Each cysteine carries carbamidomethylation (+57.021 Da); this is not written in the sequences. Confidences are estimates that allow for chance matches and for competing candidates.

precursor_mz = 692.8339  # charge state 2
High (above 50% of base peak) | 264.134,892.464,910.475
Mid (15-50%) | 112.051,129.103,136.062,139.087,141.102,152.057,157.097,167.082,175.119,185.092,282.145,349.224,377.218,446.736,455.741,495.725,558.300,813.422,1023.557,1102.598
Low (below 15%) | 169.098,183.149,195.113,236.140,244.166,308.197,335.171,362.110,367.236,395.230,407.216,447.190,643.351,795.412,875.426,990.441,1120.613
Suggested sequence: SPPLPPAS(ph)PSAQR (prob. 75%); alternatively S(ph)PPLPPASPSAQR (prob. 20%)
The fragments leave the site open.
Species: Neurospora crassa
Assigned peaks for the first candidate: internal PA-CO at 141.102 | a2 at 157.097 | b2-H2O at 167.082 | internal PA at 169.098 | y1 at 175.119 | b2 at 185.092 | internal PP at 195.113 | b3-H2O at 264.134 | b3 at 282.145 | internal PPL at 308.197 | a4 at 367.236 | b4-H2O at 377.218 | b4 at 395.230 | y9-H3PO4++ at 446.736 | y9++ at 495.725 | y5 at 558.300 | y8-H3PO4 at 795.412 | y9-H3PO4 at 892.464 | y9 at 990.441 | y11-H3PO4 at 1102.598

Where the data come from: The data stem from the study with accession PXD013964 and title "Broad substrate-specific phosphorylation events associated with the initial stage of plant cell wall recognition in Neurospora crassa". The sample material stems from Neurospora crassa. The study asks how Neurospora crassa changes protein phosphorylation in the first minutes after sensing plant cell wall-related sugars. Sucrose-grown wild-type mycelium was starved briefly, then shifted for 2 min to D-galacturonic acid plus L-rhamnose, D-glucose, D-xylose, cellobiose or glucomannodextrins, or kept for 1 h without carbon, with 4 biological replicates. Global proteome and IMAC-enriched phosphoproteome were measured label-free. Recorded for this sample: strain: FGSC 2489; genotype: wild type; medium: Vogel's salts, pre-grown on 2% sucrose; treatment: cellobiose; dose: 0.5%; time: 2 minute; extract: IMAC phosphopeptide enrichment. Protease: trypsin. Spectra were acquired on Q Exactive.